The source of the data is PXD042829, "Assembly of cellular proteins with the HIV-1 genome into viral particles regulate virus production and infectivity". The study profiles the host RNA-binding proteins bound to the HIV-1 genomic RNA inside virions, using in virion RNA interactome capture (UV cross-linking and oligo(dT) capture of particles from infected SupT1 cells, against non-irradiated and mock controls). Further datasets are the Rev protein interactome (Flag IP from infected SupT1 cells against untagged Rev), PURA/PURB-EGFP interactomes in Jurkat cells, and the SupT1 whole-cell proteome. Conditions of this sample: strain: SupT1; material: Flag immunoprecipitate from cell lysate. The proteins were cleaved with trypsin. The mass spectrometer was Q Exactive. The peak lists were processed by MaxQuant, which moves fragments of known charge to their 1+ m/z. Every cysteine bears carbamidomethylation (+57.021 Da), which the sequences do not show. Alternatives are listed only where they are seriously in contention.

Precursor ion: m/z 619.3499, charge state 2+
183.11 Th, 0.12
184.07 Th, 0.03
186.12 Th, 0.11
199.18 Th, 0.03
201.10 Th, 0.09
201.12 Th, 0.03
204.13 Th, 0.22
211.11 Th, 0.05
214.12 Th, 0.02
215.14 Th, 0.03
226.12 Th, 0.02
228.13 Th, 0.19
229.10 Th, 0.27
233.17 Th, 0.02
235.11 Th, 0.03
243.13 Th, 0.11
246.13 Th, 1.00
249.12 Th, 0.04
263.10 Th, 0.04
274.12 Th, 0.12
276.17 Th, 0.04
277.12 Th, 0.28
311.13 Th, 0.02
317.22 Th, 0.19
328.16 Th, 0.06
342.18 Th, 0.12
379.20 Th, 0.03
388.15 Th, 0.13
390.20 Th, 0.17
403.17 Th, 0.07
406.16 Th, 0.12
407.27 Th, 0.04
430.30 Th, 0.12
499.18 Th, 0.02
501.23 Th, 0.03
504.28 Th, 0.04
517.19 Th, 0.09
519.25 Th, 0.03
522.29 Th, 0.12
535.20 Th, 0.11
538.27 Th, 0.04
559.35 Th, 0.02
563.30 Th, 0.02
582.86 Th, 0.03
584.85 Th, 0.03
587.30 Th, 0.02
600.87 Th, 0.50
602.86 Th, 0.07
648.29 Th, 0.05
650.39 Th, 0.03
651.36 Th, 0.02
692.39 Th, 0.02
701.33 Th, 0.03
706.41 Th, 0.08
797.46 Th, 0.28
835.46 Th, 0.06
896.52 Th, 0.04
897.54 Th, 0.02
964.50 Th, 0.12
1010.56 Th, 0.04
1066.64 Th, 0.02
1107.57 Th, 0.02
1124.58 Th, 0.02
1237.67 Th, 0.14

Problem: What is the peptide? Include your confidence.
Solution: INNVFKDFLK
Confidence in the match: 99%
Lower-ranked matches: none

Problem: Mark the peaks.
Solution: 797.46 y6 | 228.13 b2 | 342.18 b3 | 522.29 y4 | 211.11 b2-NH3 | 1010.56 y8 | 504.28 y4-H2O | 896.52 y7 | 407.27 y3 | 650.39 y5 | 1107.57 y9-NH3

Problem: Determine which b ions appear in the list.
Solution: b2 and b3.

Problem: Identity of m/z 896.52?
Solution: m/z 896.52 is labelled y7, which refers to the last 7 residues (VFKDFLK), charge 1+.

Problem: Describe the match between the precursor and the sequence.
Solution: The computed m/z is 619.3506; the error is therefore -1.1 ppm.